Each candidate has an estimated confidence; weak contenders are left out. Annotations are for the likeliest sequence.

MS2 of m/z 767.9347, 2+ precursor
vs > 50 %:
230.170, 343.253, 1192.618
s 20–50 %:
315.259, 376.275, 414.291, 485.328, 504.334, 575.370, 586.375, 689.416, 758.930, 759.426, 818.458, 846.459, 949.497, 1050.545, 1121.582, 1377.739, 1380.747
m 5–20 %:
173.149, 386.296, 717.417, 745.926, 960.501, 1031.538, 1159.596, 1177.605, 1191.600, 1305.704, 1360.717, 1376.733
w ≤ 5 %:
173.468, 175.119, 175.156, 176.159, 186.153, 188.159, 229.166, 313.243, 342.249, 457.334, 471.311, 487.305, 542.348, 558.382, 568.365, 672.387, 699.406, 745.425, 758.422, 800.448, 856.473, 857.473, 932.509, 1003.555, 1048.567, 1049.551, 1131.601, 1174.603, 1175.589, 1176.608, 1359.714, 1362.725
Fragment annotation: 230.170 = cleaved tag; 315.259 = a(1); 343.253 = b(1); 376.275 = y(1); 386.296 = a(2); 414.291 = b(2); 457.334 = a(3); 485.328 = b(3); 487.305 = y(2)-NH3; 504.334 = y(2); 558.382 = a(4); 568.365 = b(4)-H2O; 575.370 = y(3); 586.375 = b(4); 672.387 = y(4)-NH3; 689.416 = y(4); 699.406 = b(5)-H2O; 717.417 = b(5); 758.930 = parent-H2O(2+); 759.426 = parent-NH3(2+); 800.448 = y(5)-H2O; 818.458 = y(5); 846.459 = b(6); 932.509 = a(7); 949.497 = y(6); 960.501 = b(7); 1031.538 = b(8); 1050.545 = y(7); 1121.582 = y(8); 1131.601 = a(9); 1159.596 = b(9); 1174.603 = y(9)-H2O; 1175.589 = y(9)-NH3; 1192.618 = y(9)
ID: (+229.16)-IAATMENAQK(+229.16) (99%)
Modifications: a TMT 6/10/11-plex tag on the N-terminus and a TMT 6/10/11-plex tag on K10
Elemental formula: C60[13C]8H117N15[15N]2O20S
Calculated mass: 1533.8591 Da
Precursor error: -2.7 ppm
Share of listed intensity explained: 81%
Backbone bonds with an ion: 9 of 9
Protein's organism: Escherichia coli
Observed mass: 1533.855 Da

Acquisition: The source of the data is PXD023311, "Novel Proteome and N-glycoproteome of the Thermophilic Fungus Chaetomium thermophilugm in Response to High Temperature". Sample: Thermochaetoides thermophila. Conditions of this sample: strain: CGMCC 3.17990; material: mycelium; medium: CCM medium; time: 3 days growth; temperature: 30, 50 and 55 °C mixed in one TMT set; fraction: 6. The sample was digested using trypsin. Instrument: Q Exactive Plus; fragmentation: HCD.